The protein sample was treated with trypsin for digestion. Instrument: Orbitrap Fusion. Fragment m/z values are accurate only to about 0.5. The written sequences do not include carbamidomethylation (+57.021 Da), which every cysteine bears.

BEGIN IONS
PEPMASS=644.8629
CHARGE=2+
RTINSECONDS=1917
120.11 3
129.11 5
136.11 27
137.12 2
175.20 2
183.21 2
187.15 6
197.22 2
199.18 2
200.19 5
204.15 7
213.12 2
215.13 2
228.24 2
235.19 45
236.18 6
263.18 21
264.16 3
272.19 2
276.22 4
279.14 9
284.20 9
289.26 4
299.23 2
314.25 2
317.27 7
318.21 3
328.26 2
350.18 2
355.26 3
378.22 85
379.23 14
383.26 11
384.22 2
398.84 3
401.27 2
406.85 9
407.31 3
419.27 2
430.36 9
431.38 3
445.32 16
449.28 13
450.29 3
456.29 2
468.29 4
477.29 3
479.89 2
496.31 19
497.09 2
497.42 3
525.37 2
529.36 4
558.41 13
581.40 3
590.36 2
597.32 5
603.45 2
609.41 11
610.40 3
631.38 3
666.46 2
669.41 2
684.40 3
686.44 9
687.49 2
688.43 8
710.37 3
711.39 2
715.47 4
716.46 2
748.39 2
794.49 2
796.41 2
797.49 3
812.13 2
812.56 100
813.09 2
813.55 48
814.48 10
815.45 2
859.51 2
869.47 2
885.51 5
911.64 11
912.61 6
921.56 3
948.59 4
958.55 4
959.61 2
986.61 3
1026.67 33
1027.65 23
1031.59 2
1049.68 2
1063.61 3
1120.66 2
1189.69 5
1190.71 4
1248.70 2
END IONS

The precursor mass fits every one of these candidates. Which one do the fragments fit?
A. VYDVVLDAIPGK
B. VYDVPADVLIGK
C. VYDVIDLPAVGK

The answer is B. Number of matched b and y ions: 10 for A, 15 for B and 13 for C.

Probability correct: 0.99
Fragment annotation: 204.15 (y2 +GK), 317.27 (y3 +I), 430.36 (y4 +L), 529.36 (y5 +V), 715.47 (y7 +AD), 812.56 (y8 +P), 406.85 (y8(2+)), 911.64 (y9 +V), 456.29 (y9(2+)), 1026.67 (y10 +D), 1189.69 (y11 +Y), 263.18 (b2 +VY), 378.22 (b3 +D), 477.29 (b4 +V), 859.51 (b8), 129.11 (y1-18), 187.15 (y2-17), 299.23 (y3-18), 794.49 (y8-18), 235.19 (a2), 350.18 (a3), 449.28 (a4), 136.11 (immonium Y), 379.23 (b3 iso1), 431.38 (y4 iso1), 716.46 (y7 iso1), 912.61 (y9 iso1), 1027.65 (y10 iso1), 1190.71 (y11 iso1)